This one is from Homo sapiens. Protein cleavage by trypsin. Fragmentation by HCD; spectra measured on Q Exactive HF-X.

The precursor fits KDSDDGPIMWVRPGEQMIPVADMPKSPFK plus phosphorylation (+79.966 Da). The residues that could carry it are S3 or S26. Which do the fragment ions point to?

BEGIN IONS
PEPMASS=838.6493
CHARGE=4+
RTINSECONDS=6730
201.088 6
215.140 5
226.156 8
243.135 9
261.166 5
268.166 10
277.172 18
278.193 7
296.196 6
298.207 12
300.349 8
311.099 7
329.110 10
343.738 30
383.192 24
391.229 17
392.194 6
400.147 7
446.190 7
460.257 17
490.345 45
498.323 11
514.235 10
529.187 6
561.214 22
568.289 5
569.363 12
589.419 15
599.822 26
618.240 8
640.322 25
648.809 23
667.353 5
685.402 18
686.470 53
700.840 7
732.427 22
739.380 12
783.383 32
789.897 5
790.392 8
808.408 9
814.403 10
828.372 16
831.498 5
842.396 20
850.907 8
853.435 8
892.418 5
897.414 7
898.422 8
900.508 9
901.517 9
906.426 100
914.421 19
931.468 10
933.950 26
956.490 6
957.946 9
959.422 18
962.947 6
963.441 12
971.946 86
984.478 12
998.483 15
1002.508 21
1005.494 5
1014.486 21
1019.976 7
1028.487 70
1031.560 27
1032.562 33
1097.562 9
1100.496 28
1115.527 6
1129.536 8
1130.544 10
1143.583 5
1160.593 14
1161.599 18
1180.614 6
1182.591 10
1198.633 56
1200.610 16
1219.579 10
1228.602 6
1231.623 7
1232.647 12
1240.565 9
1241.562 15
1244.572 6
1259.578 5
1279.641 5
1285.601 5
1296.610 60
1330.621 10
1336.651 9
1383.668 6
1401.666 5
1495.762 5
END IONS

Checked against b16(2+) at 906.426, b17(2+) at 971.946 and b18(2+) at 1028.487: S26 fits, no fit for S3. It sits on S26: KDSDDGPIMWVRPGEQMIPVADMPKS[Phospho]PFK.

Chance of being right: 0.99
Peak annotations: 391.229 y3 | 783.383 y6 | 392.194 y6(2+) | 914.421 y7 | 1100.496 y9 | 1296.610 y11 | 648.809 y11(2+) | 446.190 b4 | 561.214 b5 | 618.240 b6 | 828.372 b8 | 959.422 b9 | 1244.572 b11 | 700.840 b12(2+) | 842.396 b15(2+) | 906.426 b16(2+) | 971.946 b17(2+) | 1028.487 b18(2+) | 1219.579 b22(2+) | 460.257 y4-98 | 685.402 y6-98 | 383.192 y6-18(2+) | 931.468 y8-98 | 1002.508 y9-98 | 1198.633 y11-98 | 599.822 y11-98(2+) | 897.414 b16-18(2+) | 962.947 b17-18(2+) | 963.441 b17-17(2+) | 1019.976 b18-17(2+) | 226.156 int. PK | 268.166 int. GPI | 514.235 int. PVADM